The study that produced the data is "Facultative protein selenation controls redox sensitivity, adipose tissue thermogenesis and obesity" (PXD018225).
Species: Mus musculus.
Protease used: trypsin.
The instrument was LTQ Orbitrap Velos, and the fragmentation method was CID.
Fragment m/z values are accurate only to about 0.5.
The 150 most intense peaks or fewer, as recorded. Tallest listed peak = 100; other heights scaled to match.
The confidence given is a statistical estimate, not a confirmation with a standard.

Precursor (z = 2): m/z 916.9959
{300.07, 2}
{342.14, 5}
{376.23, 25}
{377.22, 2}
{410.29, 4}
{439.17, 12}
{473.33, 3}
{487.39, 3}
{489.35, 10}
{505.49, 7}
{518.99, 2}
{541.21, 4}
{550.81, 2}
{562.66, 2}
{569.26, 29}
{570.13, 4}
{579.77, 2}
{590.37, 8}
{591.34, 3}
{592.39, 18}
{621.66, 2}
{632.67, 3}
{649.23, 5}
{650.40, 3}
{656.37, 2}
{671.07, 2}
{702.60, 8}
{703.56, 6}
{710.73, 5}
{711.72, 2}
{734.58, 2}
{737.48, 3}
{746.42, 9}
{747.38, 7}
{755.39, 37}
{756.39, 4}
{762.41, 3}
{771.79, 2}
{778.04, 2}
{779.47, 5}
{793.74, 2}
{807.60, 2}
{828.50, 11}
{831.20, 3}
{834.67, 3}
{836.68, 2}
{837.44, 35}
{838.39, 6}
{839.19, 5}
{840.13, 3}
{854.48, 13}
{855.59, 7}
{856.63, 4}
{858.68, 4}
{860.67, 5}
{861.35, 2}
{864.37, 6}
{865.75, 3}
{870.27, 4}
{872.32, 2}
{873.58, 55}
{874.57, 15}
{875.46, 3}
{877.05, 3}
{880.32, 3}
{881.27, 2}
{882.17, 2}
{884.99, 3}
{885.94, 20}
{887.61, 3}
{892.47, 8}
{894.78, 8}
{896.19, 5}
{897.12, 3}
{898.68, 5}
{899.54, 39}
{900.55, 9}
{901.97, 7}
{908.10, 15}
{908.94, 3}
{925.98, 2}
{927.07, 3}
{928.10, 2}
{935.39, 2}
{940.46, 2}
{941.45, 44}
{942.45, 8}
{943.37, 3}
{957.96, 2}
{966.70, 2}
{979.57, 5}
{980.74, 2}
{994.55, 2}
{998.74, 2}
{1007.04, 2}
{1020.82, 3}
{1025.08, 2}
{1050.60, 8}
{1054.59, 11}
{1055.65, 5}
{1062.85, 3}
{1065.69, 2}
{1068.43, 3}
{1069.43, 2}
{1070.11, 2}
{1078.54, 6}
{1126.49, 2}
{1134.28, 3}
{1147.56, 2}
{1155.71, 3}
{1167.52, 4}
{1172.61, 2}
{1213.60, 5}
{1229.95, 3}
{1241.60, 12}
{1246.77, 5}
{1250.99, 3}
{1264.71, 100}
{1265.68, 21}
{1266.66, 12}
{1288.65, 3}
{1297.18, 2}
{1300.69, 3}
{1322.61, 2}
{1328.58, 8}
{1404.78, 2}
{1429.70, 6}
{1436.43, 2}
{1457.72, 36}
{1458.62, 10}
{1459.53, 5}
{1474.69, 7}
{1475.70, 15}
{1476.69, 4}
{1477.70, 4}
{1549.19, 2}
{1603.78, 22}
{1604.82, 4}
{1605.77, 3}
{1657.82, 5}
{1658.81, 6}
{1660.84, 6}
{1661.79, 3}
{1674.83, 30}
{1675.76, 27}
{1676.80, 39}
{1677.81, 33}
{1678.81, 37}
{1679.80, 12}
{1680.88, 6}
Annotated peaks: 1264.71 y(9) | 941.45 y(6) | 755.39 y(4) | 1457.72 b(12) | 837.44 y(5)-NH3 | 569.26 b(4) | 376.23 y(1) | 1265.68 y(9) 13C | 592.39 y(3) | 908.10 parent-H2O++ | 854.48 y(5) | 1241.60 b(10) | 1054.59 y(7) | 1458.62 b(12) 13C | 746.42 y(11)++ | 892.47 b(7) | 1328.58 b(11) | 942.45 y(6) 13C | 1050.60 a(9) | 855.59 y(5) 13C | 838.39 y(5)-NH3 13C | 1078.54 b(9) | 1429.70 a(12) | 649.23 b(5)-NH3 | 1055.65 y(7) 13C | 1213.60 a(10) | 979.57 b(8) | 1246.77 y(9)-H2O | 342.14 b(2) | 779.47 b(6) | 570.13 b(4) 13C | 756.39 y(4) 13C | 541.21 a(4) | 762.41 b(6)-NH3 | 1300.69 a(11) | 650.40 b(5)-NH3 13C | 377.22 y(1) 13C | 980.74 b(8) 13C
Proposed peptide: [+42.0106]-AC[+125.0477]ARPLISVYSEK[+229.1629] [99%]
PTMs: acetylation on the N-terminus, N-ethylmaleimide on C2 and a TMT 6/10/11-plex tag on K13
Elemental formula: C79[13C]4H134N19[15N]O24S
Share of listed intensity explained: 43%
Bond coverage: 9 of 12
From protein: Large ribosomal subunit protein uL4 (Rpl4, Q9D8E6)
Residues: 2-14
Taxon: Mus musculus